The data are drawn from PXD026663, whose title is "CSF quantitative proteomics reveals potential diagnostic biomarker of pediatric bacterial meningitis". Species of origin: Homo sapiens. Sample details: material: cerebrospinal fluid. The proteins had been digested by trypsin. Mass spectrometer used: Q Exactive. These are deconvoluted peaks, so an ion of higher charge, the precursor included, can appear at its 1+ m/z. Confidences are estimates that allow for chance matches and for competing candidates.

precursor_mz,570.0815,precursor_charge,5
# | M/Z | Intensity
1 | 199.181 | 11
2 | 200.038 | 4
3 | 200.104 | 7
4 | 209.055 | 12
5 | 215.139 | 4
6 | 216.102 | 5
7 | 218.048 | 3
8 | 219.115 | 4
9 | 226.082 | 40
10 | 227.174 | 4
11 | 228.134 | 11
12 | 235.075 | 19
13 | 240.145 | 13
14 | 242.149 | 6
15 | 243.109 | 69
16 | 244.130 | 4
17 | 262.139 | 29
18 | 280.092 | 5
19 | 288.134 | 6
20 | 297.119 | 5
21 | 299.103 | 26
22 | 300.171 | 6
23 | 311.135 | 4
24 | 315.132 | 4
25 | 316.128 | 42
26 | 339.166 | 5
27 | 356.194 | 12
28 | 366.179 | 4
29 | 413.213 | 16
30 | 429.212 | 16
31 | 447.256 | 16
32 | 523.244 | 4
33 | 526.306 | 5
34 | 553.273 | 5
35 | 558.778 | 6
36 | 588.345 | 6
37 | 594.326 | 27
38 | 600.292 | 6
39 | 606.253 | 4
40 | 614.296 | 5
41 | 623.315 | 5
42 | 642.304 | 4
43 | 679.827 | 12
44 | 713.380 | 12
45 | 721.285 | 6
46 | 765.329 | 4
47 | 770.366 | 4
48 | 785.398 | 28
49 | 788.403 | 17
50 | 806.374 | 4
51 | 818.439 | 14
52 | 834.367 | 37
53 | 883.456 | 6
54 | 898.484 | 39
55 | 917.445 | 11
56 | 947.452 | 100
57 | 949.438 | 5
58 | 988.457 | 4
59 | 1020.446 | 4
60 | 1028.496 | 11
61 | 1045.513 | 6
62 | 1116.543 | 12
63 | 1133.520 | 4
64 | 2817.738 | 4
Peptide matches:
#1 SM(+15.99)GGKEDLIWELLNQAQEH(+57.02)FGKDK (0.75)
#2 other (0.25)
Neutral mass: 2845.371 Da
Peaks accounted for: b2 235.075, y2-H2O 244.130, y2 262.139, internal LNQ 356.194, b5-CH4SO 413.213, internal IWE 429.212, y4 447.256, y9²⁺ 558.778, y5 594.326, b6 606.253, y10-NH3²⁺ 614.296, y11²⁺ 679.827, b7 721.285, b8-CH4SO 770.366, y6 788.403, a8 806.374, b8 834.367, b9-CH4SO 883.456, y7 917.445, b9 947.452, y8-NH3 1028.496, y8 1045.513, y9 1116.543, b10 1133.520